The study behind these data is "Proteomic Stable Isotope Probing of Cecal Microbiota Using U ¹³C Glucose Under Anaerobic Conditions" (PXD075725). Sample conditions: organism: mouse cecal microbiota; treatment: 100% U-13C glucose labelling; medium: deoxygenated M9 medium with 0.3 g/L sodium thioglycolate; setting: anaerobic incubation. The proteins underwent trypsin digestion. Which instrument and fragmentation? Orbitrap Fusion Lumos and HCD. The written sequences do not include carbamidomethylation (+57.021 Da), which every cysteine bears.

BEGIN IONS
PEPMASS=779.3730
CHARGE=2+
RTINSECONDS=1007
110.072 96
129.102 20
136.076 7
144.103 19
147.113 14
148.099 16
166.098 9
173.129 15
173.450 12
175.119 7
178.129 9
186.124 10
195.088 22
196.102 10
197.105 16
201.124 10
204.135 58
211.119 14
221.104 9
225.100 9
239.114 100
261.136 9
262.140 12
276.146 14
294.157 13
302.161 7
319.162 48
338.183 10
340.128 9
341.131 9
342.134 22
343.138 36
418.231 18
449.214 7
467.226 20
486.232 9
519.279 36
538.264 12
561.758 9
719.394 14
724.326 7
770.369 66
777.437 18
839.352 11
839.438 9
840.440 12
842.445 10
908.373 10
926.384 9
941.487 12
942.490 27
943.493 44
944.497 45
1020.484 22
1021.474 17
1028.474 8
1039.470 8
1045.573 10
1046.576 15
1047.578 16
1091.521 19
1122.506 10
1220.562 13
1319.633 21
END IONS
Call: HTVEAGEDSITVDGK, probability 0.99
Mods: none | Chemical formula: C64H104N18O27 | Theoretical neutral mass: 1556.7318 Da | Matched intensity: 58% | Backbone bonds with an ion: 12 of 14 | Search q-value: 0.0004
Annotated peaks: [(147.113, "y1"), (204.135, "y2"), (319.162, "y3"), (418.231, "y4"), (519.279, "y5"), (719.394, "y7"), (1020.484, "y10"), (1091.521, "y11"), (1220.562, "y12"), (1319.633, "y13"), (239.114, "b2"), (338.183, "b3"), (467.226, "b4"), (538.264, "b5"), (724.326, "b7"), (839.352, "b8"), (926.384, "b9"), (1039.470, "b10"), (129.102, "y1-H2O"), (186.124, "y2-H2O"), (221.104, "b2-H2O"), (449.214, "b4-H2O"), (908.373, "b9-H2O"), (1122.506, "b11-H2O"), (561.758, "b11-H2O²⁺"), (211.119, "a2"), (770.369, "precursor-H2O²⁺"), (173.129, "internal-TV-CO"), (201.124, "internal-TV"), (110.072, "imm(H)")]